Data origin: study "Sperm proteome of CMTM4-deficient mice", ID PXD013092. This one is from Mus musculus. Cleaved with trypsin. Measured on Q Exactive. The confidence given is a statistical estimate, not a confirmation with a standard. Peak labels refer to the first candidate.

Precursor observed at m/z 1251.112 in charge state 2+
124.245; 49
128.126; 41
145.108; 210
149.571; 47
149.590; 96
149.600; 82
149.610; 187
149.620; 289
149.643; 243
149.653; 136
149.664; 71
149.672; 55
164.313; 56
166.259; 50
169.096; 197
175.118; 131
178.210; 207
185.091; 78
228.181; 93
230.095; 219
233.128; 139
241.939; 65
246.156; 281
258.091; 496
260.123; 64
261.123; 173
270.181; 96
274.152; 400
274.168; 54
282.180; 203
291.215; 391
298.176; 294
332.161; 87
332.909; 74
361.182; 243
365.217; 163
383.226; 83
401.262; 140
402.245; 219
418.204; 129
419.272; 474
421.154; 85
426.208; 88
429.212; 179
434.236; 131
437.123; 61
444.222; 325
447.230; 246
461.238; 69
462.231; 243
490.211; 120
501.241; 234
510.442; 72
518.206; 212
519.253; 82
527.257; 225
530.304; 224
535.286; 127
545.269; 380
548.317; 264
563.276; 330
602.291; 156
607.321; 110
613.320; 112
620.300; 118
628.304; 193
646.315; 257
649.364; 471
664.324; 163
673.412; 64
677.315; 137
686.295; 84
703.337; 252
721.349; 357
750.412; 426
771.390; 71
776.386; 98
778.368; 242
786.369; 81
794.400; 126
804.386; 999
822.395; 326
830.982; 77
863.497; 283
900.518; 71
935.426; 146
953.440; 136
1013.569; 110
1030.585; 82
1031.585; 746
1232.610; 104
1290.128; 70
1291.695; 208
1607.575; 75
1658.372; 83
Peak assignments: cleaved tag = 145.108; PA internal = 169.096; PC(cam)-CO internal = 230.095; PY-CO internal = 233.128; a(1) = 246.156; PC(cam) internal = 258.091; TTG internal = 260.123; PY internal = 261.123; b(1) = 274.152; PAL internal = 282.180; y(1) = 291.215; YPA internal = 332.161; b(2) = 361.182; PALT internal = 383.226; y(2)-H2O = 401.262; y(2)-NH3 = 402.245; y(2) = 419.272; C(cam)PY internal = 421.154; PYPA internal = 429.212; a(3) = 434.236; b(3)-H2O = 444.222; b(3) = 462.231; PC(cam)PY internal = 518.206; y(3)-H2O = 530.304; a(4) = 535.286; b(4)-H2O = 545.269; y(3) = 548.317; b(4) = 563.276; PALTTE internal = 613.320; b(5)-H2O = 646.315; y(4) = 649.364; b(5) = 664.324; PC(cam)PYPA internal = 686.295; b(6)-H2O = 703.337; b(6) = 721.349; y(5) = 750.412; a(7) = 794.400; b(7)-H2O = 804.386; b(7) = 822.395; y(6) = 863.497; b(8)-H2O = 935.426; b(8) = 953.440; y(8)-H2O = 1013.569; y(8) = 1031.585; y(10) = 1291.695
Proposed sequence: (itraq4)-ESTTTGTMPC(cam)PYPALTTEQK(itraq4) (prob. 99%)
Modifications: an iTRAQ 4-plex tag on the N-terminus, carbamidomethylation on C10 and an iTRAQ 4-plex tag on K20
Elemental formula: C101[13C]6H173N25[15N]2O37S2
Explained intensity: 67%
Cleavages seen: 16 of 19
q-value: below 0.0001
Source protein: Fructose-bisphosphate aldolase (Aldoart1, A6ZI46)
Location: 49-68
Protein's organism: Mus musculus
Observed mass: 2500.209 Da